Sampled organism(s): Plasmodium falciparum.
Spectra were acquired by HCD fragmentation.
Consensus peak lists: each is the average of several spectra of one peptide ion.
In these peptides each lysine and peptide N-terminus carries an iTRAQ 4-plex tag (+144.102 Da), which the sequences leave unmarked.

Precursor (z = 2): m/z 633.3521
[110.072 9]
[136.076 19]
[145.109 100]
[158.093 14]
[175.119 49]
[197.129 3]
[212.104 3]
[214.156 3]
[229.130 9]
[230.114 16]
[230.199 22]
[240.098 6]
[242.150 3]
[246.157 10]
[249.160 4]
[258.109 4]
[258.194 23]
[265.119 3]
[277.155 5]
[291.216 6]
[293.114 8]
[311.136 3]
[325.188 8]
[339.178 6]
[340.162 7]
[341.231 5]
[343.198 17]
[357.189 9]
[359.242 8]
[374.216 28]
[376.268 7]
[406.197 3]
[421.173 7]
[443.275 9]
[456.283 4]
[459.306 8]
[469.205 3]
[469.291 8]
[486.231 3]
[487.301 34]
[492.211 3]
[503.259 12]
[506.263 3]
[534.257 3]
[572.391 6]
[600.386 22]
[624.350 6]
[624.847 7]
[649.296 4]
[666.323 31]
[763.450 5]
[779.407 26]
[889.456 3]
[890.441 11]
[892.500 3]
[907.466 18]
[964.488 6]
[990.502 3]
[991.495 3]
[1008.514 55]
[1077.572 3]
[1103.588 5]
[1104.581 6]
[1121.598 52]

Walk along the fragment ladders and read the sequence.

Precursor m/z = 633.3521, charge = 2+, neutral mass = 1264.690 Da.

y ions: C-terminus first, starting mass water plus a proton (19.018):
y1 175.119: +156.101 = R
y2 246.157: +71.038 = A
y3 374.216: +128.059 = Q
y4 503.259: +129.043 = E
y5 666.323: +163.064 = Y
y6 779.407: +113.084 = L/I
y7 907.466: +128.059 = Q
y8 1008.514: +101.048 = T
The last y ion falls 257.18 short of MH+, which corresponds to L/I with the terminal +144.10

b fragments, read from the N-terminus, starting with one proton (1.007):
b1 258.194: +257.187 = L/I with the terminal +144.10
b2 359.242: +101.048 = T
b3 487.301: +128.059 = Q
b4 600.386: +113.085 = L/I
b5 763.450: +163.064 = Y
b6 892.500: +129.050 = E
Delta mass, final b ion to full peptide (MH+ minus water): 355.19 = an unresolved gap

This spectrum was matched to LTQLYEQAR, which has a computed mass of 1264.690 Da. Telling L from I takes more than these masses.

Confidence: 0.99
Marked peaks:
imm Y	136.076
cleaved tag	145.109
y1-17	158.093
y1	175.119
internal TQ-18	212.104
internal QL-28	214.156
y2-17	229.130
internal TQ	230.114
a1	230.199
internal EQ-18	240.098
internal QL	242.150
y2	246.157
internal LY-28	249.160
internal EQ	258.109
b1	258.194
internal YE-28	265.119
internal LY	277.155
internal YE	293.114
internal TQL-18	325.188
b2-18	341.231
internal TQL	343.198
y3-17	357.189
b2	359.242
y3	374.216
internal LYE	406.197
internal YEQ	421.173
a3	459.306
b3-18	469.291
y4-17	486.231
b3	487.301
internal YEQA	492.211
y4	503.259
internal TQLY	506.263
internal QLYE	534.257
a4	572.391
b4	600.386
prec-18(2+)	624.350
prec-17(2+)	624.847
y5-17	649.296
y5	666.323
b5	763.450
y6	779.407
y7-18	889.456
y7-17	890.441
b6	892.500
y7	907.466
y8-18	990.502
y8-17	991.495
y8	1008.514